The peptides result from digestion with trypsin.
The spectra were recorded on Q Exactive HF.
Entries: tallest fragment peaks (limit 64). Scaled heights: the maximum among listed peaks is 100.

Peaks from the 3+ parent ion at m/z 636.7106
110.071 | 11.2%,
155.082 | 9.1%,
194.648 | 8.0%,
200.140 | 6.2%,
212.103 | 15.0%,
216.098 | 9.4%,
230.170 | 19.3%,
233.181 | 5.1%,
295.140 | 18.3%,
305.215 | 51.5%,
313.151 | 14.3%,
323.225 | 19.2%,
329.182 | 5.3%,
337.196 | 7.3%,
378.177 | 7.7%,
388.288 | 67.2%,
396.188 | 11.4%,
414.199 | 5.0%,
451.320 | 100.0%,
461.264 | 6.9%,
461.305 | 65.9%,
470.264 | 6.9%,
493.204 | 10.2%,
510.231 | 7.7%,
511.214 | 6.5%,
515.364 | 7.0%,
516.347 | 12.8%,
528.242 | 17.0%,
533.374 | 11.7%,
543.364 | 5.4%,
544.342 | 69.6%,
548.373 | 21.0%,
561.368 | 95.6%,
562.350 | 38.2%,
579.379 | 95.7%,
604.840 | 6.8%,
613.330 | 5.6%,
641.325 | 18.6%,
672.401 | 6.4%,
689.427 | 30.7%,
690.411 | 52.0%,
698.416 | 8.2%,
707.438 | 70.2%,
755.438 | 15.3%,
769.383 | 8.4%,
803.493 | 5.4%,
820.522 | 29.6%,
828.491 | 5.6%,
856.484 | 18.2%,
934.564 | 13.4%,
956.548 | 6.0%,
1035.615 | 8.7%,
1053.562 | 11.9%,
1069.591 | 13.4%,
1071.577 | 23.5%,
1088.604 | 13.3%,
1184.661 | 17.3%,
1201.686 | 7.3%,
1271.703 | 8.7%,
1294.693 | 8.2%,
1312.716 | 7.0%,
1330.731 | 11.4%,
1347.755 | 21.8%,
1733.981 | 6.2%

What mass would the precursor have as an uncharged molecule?
Multiplying (m/z − 1.00728) by 3 gives a neutral mass of 1907.110 Da.

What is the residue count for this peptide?
Peptide length = 12 residues.

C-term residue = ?
Lysine, i.e. K.

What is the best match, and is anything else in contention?
QK[TMTpro]PGGTTNLQQK[TMTpro]
Chance of being right: 99%
Next best: none

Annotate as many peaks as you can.
451.320 (y1 +K[TMTpro]), 579.379 (y2 +Q), 707.438 (y3 +Q), 820.522 (y4 +L), 934.564 (y5 +N), 1035.615 (y6 +T), 1347.755 (y10), 561.368 (b2 +QK[TMTpro]), 1088.604 (b8), 1201.686 (b9 +L), 562.350 (y2-NH3), 689.427 (y3-H2O), 690.411 (y3-NH3), 803.493 (y4-NH3), 1330.731 (y10-NH3), 544.342 (b2-NH3), 698.416 (b4-NH3), 755.438 (b5-NH3), 856.484 (b6-NH3), 956.548 (b7-H2O), 1071.577 (b8-NH3), 1184.661 (b9-NH3), 1312.716 (b10-NH3), 533.374 (a2), 155.082 (internal PG), 212.103 (internal PGG), 216.098 (internal TN), 313.151 (internal PGGT), 329.182 (internal TNL), 414.199 (internal PGGTT), 528.242 (internal PGGTTN), 305.215 (whole tag)

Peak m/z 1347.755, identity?
m/z 1347.755 = y10; the last 10 residues (PGGTTNLQQK), charge 1+.